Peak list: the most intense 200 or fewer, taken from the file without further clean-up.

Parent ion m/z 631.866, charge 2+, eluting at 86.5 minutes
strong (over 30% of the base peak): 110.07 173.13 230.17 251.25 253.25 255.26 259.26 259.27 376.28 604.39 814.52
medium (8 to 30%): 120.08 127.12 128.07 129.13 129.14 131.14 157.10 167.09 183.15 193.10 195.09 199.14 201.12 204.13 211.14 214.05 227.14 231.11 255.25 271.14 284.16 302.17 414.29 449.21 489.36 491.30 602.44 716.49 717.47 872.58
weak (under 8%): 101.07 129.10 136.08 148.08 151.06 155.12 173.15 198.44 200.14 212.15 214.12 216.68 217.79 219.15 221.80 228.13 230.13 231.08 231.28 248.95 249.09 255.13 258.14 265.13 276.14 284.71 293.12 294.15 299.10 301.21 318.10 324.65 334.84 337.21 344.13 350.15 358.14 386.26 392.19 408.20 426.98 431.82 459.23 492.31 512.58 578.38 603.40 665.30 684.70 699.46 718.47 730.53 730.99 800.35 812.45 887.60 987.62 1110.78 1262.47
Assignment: TVTM(+15.99)PLLDK(+229.16), firm
Modified residues: oxidation on M4 and a TMT 6/10/11-plex tag on K9; Intensity explained: 33%; Bonds covered: 7 of 8; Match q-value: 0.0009; Protein match: C1q domain-containing protein (MGAL_10B067932, A0A8B6FZW1); Neutral mass: 1261.717 Da; Order taken from the database: T1-V2
Fragment ions: 376.28 is y1; 491.30 is y2; 604.39 is y3; 717.47 is y4; 814.52 is y5; 201.12 is b2; 302.17 is b3; 699.46 is y4-H2O; 284.16 is b3-H2O; 173.13 is a2; 459.23 is internal TM(+15.99)PL; 230.17 is tag ion; 127.12 is reporter ion; 129.13 is reporter ion; 129.14 is reporter ion; 131.14 is reporter ion; 492.31 is y2 iso1; 718.47 is y4 iso1

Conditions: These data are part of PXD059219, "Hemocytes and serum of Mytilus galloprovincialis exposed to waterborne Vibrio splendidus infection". organism=Mytilus galloprovincialis. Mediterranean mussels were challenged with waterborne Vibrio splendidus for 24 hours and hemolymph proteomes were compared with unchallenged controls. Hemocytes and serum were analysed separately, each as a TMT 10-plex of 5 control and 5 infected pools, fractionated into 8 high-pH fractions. Digestion was done with trypsin. The data come from LTQ Orbitrap Elite.